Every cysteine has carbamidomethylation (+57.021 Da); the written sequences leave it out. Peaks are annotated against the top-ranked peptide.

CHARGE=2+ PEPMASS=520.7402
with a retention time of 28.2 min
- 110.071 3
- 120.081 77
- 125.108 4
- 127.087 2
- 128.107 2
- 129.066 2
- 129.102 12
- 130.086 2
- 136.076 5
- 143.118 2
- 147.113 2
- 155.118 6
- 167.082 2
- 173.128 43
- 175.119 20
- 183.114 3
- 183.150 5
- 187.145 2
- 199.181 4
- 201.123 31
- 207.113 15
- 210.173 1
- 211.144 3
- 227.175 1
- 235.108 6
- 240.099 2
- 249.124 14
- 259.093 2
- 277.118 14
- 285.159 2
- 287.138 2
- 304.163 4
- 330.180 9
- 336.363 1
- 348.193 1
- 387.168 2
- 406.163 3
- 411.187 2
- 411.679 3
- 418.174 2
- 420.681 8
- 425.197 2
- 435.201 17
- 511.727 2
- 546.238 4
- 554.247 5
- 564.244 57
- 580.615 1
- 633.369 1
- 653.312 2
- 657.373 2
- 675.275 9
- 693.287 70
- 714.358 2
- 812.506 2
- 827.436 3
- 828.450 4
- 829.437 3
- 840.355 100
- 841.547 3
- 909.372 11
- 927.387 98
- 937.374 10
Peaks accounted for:
175.119 y1 +R
304.163 y2 +E
435.201 y3 +M
564.244 y4 +E
693.287 y5 +E
840.355 y6 +F
420.681 y6++
927.387 y7 +S
201.123 b2 +LS
348.193 b3 +F
287.138 y2-NH3
418.174 y3-NH3
546.238 y4-H2O
675.275 y5-H2O
411.679 y6-H2O++
909.372 y7-H2O
183.114 b2-H2O
330.180 b3-H2O
173.128 a2
207.113 int SF-CO
235.108 int SF
249.124 int FE-CO
259.093 int EE
277.118 int FE
406.163 int FEE
120.081 imm F
What it could be:
- LSFEEMER: 99%
Molecular formula: C44H69N11O16S
Theoretical neutral mass: 1039.4644 Da
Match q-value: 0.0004
Species: Homo sapiens

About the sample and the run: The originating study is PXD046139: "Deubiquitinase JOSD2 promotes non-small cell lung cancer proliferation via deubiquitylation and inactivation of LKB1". organism=Homo sapiens. The study asks how the deubiquitinase JOSD2 promotes non-small cell lung cancer growth, and it identifies LKB1 as a substrate whose kinase activity JOSD2 suppresses. Conditions of this sample: material: cell lysate affinity pull-down. Enzymatic digestion was performed using trypsin. Fragmentation: HCD; instrument: Q Exactive Plus.